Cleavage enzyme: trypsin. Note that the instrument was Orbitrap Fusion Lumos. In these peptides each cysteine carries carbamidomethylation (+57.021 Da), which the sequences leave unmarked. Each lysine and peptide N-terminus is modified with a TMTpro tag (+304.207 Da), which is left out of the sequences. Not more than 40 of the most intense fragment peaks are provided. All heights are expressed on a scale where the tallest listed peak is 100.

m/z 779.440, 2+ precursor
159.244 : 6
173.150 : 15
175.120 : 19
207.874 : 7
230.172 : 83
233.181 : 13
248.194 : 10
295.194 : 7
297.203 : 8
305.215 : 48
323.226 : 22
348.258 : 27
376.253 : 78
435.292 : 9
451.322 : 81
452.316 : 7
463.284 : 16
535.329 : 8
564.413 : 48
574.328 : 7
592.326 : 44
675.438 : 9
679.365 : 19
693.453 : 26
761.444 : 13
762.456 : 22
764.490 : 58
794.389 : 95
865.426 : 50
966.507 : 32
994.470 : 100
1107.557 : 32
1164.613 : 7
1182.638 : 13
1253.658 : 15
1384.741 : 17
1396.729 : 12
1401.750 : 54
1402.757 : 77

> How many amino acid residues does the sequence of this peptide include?
A total of 9 residues.

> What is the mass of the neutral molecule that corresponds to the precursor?
Take the m/z, subtract 1.00728, multiply what remains by 2, and you get 1556.865 Da.

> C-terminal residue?
Lysine, K.

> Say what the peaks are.
mz,ion
451.322,y1 +K
564.413,y2 +I
693.453,y3 +E
764.490,y4 +A
1182.638,y8
376.253,b1 +A
463.284,b2 +S
592.326,b3 +E
679.365,b4 +S
794.389,b5 +D
865.426,b6 +A
994.470,b7 +E
1107.557,b8 +I
675.438,y3-18
1164.613,y8-18
574.328,b3-18
348.258,a1
435.292,a2
305.215,tag ion

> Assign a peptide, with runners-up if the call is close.
ASESDAEIK
Estimated probability: 0.99

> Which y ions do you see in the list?
y1, y2, y3, y4 and y8.

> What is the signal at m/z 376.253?
m/z 376.253 is labelled b1, which refers to the first residue (A), charge 1+.